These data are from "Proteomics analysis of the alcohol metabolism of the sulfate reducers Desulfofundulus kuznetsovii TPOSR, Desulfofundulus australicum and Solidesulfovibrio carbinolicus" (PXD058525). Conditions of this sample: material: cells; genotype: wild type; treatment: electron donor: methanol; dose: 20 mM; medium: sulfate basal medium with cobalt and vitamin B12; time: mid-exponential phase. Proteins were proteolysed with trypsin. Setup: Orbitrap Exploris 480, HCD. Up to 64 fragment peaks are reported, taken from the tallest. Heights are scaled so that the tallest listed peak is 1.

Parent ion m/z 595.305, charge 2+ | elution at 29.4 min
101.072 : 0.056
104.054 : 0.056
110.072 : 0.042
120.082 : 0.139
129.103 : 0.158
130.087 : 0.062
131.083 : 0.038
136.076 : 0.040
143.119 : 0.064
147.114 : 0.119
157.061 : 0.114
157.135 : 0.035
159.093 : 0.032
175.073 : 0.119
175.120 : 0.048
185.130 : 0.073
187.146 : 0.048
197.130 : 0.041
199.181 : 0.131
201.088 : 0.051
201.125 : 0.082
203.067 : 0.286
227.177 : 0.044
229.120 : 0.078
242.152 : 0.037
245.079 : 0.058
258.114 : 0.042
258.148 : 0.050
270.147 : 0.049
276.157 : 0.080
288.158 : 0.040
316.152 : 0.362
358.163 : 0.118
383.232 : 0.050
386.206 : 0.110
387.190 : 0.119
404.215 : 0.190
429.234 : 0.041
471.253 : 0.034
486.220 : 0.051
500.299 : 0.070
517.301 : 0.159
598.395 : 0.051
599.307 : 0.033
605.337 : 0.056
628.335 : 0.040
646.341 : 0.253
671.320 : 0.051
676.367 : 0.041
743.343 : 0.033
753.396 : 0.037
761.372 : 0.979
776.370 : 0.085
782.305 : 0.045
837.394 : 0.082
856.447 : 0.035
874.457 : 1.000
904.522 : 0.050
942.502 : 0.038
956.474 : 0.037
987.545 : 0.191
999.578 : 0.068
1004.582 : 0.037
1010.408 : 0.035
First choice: SDILN(+0.98)EIQEK [high]
Mods: deamidation on N5
Formula: C50H84N12O21
Calculated mass: 1188.5874 Da
Explained intensity: 73%
Bonds covered: 8 of 9
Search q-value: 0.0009
Protein match: ATP synthase subunit alpha (atpA, A0A4P6HP40)
Position in protein: 469-478
Peak identities: 147.114 (y1) | 276.157 (y2) | 404.215 (y3) | 517.301 (y4) | 646.341 (y5) | 761.372 (y6) | 874.457 (y7) | 987.545 (y8) | 203.067 (b2) | 316.152 (b3) | 429.234 (b4) | 129.103 (y1-H2O) | 130.087 (y1-NH3) | 258.148 (y2-H2O) | 386.206 (y3-H2O) | 387.190 (y3-NH3) | 628.335 (y5-H2O) | 856.447 (y7-H2O) | 175.073 (a2) | 288.158 (a3) | 199.181 (internal-IL-CO) | 201.125 (internal-DI-CO) | 227.177 (internal-IL) | 229.120 (internal-DI) | 242.152 (internal-IQ) | 245.079 (internal-N(+0.98)E) | 358.163 (internal-LN(+0.98)E) | 486.220 (internal-N(+0.98)EIQ) | 101.072 (imm(Q))